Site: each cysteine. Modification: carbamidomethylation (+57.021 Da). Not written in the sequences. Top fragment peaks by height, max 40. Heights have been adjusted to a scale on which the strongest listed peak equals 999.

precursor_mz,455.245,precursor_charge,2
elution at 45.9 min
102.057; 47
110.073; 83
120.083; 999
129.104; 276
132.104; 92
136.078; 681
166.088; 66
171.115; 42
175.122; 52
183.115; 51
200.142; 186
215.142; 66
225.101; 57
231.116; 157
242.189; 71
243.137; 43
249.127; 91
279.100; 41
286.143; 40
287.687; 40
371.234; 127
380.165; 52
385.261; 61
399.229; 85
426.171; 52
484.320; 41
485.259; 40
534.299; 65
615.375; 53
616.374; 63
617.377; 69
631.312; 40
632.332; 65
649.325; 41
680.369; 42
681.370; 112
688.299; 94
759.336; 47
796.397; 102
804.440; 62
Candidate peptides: {"IKEIYN(-17.03)F": "low, 55%", "something else": "low, 45%"}
Measured neutral mass: 908.475 Da
Peak identities:
120.08: imm(F)
136.08: imm(Y)
371.23: b3
796.40: y6
242.19: b2
166.09: y1
215.14: internal EI-CO
534.30: internal KEIY
426.17: y3
102.06: imm(E)
243.14: internal EI
484.32: b4

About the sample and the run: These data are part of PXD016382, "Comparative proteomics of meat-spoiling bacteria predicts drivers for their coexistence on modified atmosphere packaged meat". The sample: material: bacterial cells; medium: meat simulation medium; time: exponential growth phase. The digesting enzyme was trypsin. Instrument: Q Exactive HF-X, HCD.